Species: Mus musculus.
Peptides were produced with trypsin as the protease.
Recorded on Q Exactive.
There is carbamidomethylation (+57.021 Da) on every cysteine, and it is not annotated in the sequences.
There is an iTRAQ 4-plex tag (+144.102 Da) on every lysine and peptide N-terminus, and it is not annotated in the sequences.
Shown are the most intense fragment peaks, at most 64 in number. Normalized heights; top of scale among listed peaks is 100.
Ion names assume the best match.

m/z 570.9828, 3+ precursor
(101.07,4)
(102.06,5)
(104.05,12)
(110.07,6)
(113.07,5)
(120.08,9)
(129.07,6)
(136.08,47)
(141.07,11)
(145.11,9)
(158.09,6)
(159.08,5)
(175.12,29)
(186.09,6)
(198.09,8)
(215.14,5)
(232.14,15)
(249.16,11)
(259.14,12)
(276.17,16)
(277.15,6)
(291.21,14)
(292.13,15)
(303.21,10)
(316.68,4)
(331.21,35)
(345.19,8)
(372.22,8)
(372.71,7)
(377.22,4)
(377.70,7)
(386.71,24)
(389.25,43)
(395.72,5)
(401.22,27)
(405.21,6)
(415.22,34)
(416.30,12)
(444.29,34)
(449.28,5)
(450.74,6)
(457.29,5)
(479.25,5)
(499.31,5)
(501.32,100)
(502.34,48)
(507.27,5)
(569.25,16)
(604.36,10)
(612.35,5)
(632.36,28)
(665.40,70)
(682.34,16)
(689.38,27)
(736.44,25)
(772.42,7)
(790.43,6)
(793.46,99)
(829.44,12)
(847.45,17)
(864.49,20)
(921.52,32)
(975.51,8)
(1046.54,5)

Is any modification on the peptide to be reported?
No reportable modification.

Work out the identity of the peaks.
mz,ion
175.12,y1 +R
276.17,y2 +T
389.25,y3 +L
502.34,y4 +I
665.40,y5 +Y
736.44,y6 +A
793.46,y7 +G
864.49,y8 +A
921.52,y9 +G
232.14,b1 +S
331.21,b2 +V
444.29,b3 +I
501.32,b4 +G
632.36,b5 +M
689.38,b6 +G
790.43,b7 +T
847.45,b8 +G
975.51,b10 +AG
1046.54,b11 +A
158.09,y1-17
259.14,y2-17
372.22,y3-17
772.42,b7-18
829.44,b8-18
303.21,a2
416.30,a3
604.36,a5
101.07,internal-GA-28
129.07,internal-GA
141.07,internal-GT-18
159.08,internal-GT
186.09,internal-GAG
215.14,internal-LT
249.16,internal-YI-28
277.15,internal-YI
292.13,internal-GAY
401.22,internal-VIGM
405.21,internal-GAYI
104.05,imm M
136.08,imm Y
145.11,tag ion

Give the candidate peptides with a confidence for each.
SVIGMGTGAGAYILTR (0.99)

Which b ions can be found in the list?
b1, b2, b3, b4, b5, b6, b7, b8, b10 and b11.

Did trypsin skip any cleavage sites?
It has none.